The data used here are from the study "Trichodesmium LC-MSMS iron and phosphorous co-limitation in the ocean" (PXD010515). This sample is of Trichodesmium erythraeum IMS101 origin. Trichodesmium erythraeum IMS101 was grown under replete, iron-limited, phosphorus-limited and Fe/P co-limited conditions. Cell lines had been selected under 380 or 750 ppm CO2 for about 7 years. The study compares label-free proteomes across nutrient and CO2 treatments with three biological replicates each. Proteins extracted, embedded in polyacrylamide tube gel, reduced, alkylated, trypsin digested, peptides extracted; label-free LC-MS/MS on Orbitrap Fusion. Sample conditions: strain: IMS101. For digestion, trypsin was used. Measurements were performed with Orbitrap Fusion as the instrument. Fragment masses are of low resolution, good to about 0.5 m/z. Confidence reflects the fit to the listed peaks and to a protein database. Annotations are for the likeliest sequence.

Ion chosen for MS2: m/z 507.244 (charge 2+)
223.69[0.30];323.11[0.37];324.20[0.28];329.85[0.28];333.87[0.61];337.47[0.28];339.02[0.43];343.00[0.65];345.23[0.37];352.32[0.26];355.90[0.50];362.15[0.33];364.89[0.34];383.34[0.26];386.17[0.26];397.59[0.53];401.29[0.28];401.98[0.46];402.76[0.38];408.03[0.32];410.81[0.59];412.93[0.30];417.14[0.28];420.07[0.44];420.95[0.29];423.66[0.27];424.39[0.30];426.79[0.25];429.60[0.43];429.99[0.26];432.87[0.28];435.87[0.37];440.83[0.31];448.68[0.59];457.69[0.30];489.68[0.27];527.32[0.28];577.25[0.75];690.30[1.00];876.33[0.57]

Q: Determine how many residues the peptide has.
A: It contains 8 residues.

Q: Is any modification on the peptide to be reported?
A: No reportable modification.

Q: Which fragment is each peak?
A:
m/z 577.25: y5
m/z 690.30: y6 +I
m/z 876.33: y7 +W

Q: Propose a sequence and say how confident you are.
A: HWISEADR, 95%